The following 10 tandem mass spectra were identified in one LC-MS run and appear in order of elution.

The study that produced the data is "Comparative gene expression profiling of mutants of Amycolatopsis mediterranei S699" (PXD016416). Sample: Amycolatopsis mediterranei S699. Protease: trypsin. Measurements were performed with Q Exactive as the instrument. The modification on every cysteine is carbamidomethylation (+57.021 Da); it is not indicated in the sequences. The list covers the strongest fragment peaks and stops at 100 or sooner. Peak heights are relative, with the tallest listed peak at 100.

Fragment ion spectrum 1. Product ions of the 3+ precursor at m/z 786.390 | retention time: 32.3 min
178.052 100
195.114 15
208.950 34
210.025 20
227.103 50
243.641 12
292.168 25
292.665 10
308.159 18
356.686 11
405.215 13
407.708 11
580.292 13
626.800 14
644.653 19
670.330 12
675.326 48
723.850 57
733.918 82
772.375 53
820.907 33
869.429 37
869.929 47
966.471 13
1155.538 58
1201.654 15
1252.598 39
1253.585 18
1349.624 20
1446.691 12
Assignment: GAAPEPPPPPPPPPGETTATGHER
Conf.: 90%
Not ruled out: none close
Modifications: none; Measured neutral mass: 2356.148 Da
Labelled peaks: 670.330 -> y6, 1155.538 -> y11, 1252.598 -> y12 +P, 626.800 -> y12++, 1349.624 -> y13 +P, 675.326 -> y13++, 1446.691 -> y14 +P, 723.850 -> y14++, 772.375 -> y15++ +P, 820.907 -> y16++ +P, 869.429 -> y17++ +P, 966.471 -> y19++ +PP, 195.114 -> internal-PP, 227.103 -> internal-PE, 292.168 -> internal-PPP, 869.929 -> y17++ iso1

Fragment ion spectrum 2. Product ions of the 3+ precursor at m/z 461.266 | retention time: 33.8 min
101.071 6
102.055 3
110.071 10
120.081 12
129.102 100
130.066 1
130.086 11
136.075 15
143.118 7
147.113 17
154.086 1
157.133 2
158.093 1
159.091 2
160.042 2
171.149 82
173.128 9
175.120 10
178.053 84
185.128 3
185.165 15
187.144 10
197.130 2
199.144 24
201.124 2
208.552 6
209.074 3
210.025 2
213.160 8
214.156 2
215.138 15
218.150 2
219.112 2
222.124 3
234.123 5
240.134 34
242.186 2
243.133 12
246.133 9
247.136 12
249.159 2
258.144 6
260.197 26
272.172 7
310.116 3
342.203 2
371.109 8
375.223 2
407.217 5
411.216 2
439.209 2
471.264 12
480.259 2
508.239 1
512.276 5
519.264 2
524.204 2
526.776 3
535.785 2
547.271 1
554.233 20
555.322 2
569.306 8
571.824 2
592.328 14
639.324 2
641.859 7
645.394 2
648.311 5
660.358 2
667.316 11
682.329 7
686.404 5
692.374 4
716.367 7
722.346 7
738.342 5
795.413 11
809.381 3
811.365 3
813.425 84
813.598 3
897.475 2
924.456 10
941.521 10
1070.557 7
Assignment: VVIEKPFGHDLK
Conf.: 99%
Not ruled out: none close
Modifications: none; Measured neutral mass: 1380.776 Da
Labelled peaks: 147.113 -> y1 +K, 260.197 -> y2 +L, 375.223 -> y3 +D, 569.306 -> y5 +GH, 716.367 -> y6 +F, 813.425 -> y7 +P, 407.217 -> y7++, 941.521 -> y8 +K, 471.264 -> y8++, 1070.557 -> y9 +E, 535.785 -> y9++, 592.328 -> y10++ +I, 641.859 -> y11++ +V, 199.144 -> b2 +VV, 129.102 -> y1-H2O, 130.086 -> y1-NH3, 242.186 -> y2-H2O, 795.413 -> y7-H2O, 526.776 -> y9-H2O++, 171.149 -> a2, 185.165 -> internal-VI-CO, 213.160 -> internal-VI, 215.138 -> internal-IE-CO, 240.134 -> internal-EK-H2O, 243.133 -> internal-IE, 258.144 -> internal-EK, 310.116 -> internal-GHD, 342.203 -> internal-VIE, 439.209 -> internal-PFGH, 554.233 -> internal-PFGHD, 667.316 -> internal-PFGHDL, 102.055 -> immonium E, 110.071 -> immonium H, 120.081 -> immonium F

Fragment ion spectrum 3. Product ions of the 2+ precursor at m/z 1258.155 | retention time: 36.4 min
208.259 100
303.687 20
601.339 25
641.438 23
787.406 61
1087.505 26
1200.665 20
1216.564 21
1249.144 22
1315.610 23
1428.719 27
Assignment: KAVITKDETTIVEGAGDADQIQGR
Conf.: 90%
Not ruled out: none close
Modifications: none; Measured neutral mass: 2514.295 Da
Labelled peaks: 601.339 -> y5, 787.406 -> y7 +AD, 1087.505 -> y11, 1216.564 -> y12 +E, 1315.610 -> y13 +V, 1428.719 -> y14 +I, 641.438 -> b6, 1200.665 -> b11, 1249.144 -> parent-H2O++

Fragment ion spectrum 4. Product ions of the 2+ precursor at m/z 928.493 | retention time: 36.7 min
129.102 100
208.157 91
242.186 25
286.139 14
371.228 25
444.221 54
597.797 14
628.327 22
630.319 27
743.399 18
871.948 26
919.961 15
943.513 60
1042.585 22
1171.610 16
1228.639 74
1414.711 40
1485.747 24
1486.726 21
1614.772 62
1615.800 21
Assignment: IKEAGEGEVTVISVGPDR
Conf.: 99%
Not ruled out: none close
Modifications: none; Measured neutral mass: 1854.971 Da
Labelled peaks: 444.221 -> y4, 630.319 -> y6 +SV, 743.399 -> y7 +I, 943.513 -> y9 +TV, 1042.585 -> y10 +V, 1171.610 -> y11 +E, 1228.639 -> y12 +G, 1414.711 -> y14 +GE, 1485.747 -> y15 +A, 1614.772 -> y16 +E, 871.948 -> y17++ +K, 242.186 -> b2 +IK, 371.228 -> b3 +E, 628.327 -> b6 +AGE, 919.961 -> parent-NH3++, 286.139 -> internal-GEV

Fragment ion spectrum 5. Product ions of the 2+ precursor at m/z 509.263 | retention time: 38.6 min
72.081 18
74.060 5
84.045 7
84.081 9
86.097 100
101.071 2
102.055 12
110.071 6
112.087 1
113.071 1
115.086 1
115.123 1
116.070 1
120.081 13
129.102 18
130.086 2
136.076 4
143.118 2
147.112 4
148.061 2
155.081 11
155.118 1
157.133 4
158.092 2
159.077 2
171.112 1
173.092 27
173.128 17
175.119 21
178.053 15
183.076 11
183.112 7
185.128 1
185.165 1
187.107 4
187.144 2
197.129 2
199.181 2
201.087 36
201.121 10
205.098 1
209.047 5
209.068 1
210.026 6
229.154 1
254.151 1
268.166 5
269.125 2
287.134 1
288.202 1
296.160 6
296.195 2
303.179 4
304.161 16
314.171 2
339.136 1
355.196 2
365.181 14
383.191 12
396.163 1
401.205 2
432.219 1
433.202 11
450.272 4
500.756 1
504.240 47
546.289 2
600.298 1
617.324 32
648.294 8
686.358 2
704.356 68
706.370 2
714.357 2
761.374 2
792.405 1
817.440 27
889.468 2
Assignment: EALSLAEER
Conf.: 99%
Not ruled out: none close
Modifications: none; Measured neutral mass: 1016.511 Da
Labelled peaks: 175.119 -> y1 +R, 304.161 -> y2 +E, 433.202 -> y3 +E, 504.240 -> y4 +A, 617.324 -> y5 +L, 704.356 -> y6 +S, 817.440 -> y7 +L, 201.087 -> b2 +EA, 314.171 -> b3 +L, 401.205 -> b4 +S, 158.092 -> y1-NH3, 287.134 -> y2-NH3, 600.298 -> y5-NH3, 183.076 -> b2-H2O, 296.160 -> b3-H2O, 383.191 -> b4-H2O, 102.055 -> a1, 173.092 -> a2, 157.133 -> internal-AL-CO, 173.128 -> internal-LS-CO, 183.112 -> internal-LS-H2O, 185.128 -> internal-AL, 201.121 -> internal-LS, 84.045 -> immonium E-H2O, 86.097 -> immonium L/I, 112.087 -> immonium R-NH3

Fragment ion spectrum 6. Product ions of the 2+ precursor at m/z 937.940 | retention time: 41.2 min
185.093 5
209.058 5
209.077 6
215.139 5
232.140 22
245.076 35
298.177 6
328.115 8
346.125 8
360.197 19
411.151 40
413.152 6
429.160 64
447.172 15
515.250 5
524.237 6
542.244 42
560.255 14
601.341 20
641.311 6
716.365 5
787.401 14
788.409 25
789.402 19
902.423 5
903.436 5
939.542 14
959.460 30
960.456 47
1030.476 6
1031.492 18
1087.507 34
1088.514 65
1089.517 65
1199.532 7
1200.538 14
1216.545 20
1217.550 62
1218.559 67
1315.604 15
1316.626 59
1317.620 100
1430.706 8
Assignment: DETTIVEGAGDADQIQGR
Conf.: 99%
Not ruled out: none close
Modifications: none; Measured neutral mass: 1873.865 Da
Labelled peaks: 232.140 -> y2 +GR, 360.197 -> y3 +Q, 601.341 -> y5 +QI, 716.365 -> y6 +D, 787.401 -> y7 +A, 902.423 -> y8 +D, 959.460 -> y9 +G, 1030.476 -> y10 +A, 1087.507 -> y11 +G, 1216.545 -> y12 +E, 1315.604 -> y13 +V, 245.076 -> b2 +DE, 346.125 -> b3 +T, 447.172 -> b4 +T, 560.255 -> b5 +I, 1199.532 -> y12-NH3, 328.115 -> b3-H2O, 429.160 -> b4-H2O, 542.244 -> b5-H2O, 641.311 -> b6-H2O

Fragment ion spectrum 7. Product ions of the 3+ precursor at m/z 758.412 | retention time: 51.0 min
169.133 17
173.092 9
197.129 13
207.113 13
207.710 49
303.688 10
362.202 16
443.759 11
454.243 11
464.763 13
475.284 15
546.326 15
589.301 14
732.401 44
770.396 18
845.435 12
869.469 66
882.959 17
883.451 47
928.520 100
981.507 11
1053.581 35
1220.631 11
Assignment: AEQVKDVVIAYEPVWAIGTGK
Conf.: 90%
Not ruled out: none close
Modifications: none; Measured neutral mass: 2272.214 Da
Labelled peaks: 362.202 -> y4, 475.284 -> y5 +I, 546.326 -> y6 +A, 732.401 -> y7 +W, 928.520 -> y9 +PV, 464.763 -> y9++, 1220.631 -> y11 +YE, 770.396 -> b7, 869.469 -> b8 +V, 1053.581 -> b10 +IA, 173.092 -> a2, 169.133 -> internal-PV-CO, 197.129 -> internal-PV, 454.243 -> internal-PVWA

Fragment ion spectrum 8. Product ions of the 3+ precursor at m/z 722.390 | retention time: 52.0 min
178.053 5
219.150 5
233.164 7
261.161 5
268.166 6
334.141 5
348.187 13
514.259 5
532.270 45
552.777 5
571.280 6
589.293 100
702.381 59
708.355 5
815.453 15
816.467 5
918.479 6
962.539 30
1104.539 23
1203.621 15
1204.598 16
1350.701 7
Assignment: VSVDIEKGEFVFLIGPSGSGK
Conf.: 90%
Not ruled out: none close
Modifications: none; Measured neutral mass: 2164.148 Da
Labelled peaks: 348.187 -> y4, 532.270 -> y6 +PS, 589.293 -> y7 +G, 702.381 -> y8 +I, 815.453 -> y9 +L, 962.539 -> y10 +F, 1104.539 -> b10, 552.777 -> b10++, 1203.621 -> b11 +V, 1350.701 -> b12 +F, 514.259 -> y6-H2O, 571.280 -> y7-H2O, 268.166 -> b3-H2O, 233.164 -> internal-FL-CO, 261.161 -> internal-FL, 334.141 -> internal-GEF

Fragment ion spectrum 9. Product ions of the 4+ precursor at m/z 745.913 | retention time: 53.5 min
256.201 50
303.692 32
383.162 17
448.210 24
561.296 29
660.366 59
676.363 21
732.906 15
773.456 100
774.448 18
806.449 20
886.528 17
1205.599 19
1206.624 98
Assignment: KINIKPQVDEWIFPNGNTIIVLSEGR
Conf.: 90%
Not ruled out: none close
Modifications: none; Measured neutral mass: 2979.623 Da
Labelled peaks: 448.210 -> y4, 561.296 -> y5 +L, 660.366 -> y6 +V, 773.456 -> y7 +I, 886.528 -> y8 +I, 676.363 -> b11++, 732.906 -> b12++ +I, 806.449 -> b13++ +F, 383.162 -> internal-PNGN

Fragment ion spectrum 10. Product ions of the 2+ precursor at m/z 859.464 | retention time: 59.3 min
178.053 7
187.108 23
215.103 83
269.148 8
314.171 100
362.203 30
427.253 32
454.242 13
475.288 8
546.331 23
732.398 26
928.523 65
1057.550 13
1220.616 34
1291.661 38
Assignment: DVVIAYEPVWAIGTGK
Conf.: 99%
Not ruled out: none close
Modifications: none; Measured neutral mass: 1716.913 Da
Labelled peaks: 362.203 -> y4, 475.288 -> y5 +I, 546.331 -> y6 +A, 732.398 -> y7 +W, 928.523 -> y9 +PV, 1057.550 -> y10 +E, 1220.616 -> y11 +Y, 1291.661 -> y12 +A, 215.103 -> b2 +DV, 314.171 -> b3 +V, 427.253 -> b4 +I, 187.108 -> a2, 454.242 -> internal-PVWA